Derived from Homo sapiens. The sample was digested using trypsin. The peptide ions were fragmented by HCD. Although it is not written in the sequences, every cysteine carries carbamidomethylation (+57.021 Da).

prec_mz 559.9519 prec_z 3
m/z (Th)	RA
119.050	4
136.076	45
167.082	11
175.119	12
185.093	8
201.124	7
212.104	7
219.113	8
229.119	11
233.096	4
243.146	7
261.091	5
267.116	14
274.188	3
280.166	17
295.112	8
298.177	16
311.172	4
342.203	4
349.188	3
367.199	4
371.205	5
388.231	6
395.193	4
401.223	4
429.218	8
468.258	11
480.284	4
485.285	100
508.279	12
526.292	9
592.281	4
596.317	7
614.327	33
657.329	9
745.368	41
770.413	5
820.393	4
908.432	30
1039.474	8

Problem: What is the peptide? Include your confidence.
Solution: IDIPSLMYMEPNVR
ID confidence: confident, 99%

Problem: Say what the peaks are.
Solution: 175.119 (y1+); 274.188 (y2+); 388.231 (y3+); 485.285 (y4+); 243.146 (y4++); 614.327 (y5+); 745.368 (y6+); 908.432 (y7+); 1039.474 (y8+); 229.119 (b2+); 342.203 (b3+); 526.292 (b5+); 770.413 (b7+); 371.205 (y3-NH3+); 468.258 (y4-NH3+); 596.317 (y5-H2O+); 508.279 (b5-H2O+); 201.124 (a2+); 167.082 (internal PS-H2O); 185.093 (internal PS); 212.104 (internal PN); 233.096 (internal ME-CO); 261.091 (internal ME); 267.116 (internal MY-CO); 280.166 (internal IPS-H2O); 295.112 (internal MY); 298.177 (internal IPS); 311.172 (internal PNV); 429.218 (internal PSLM); 592.281 (internal PSLMY); 136.076 (Y immonium)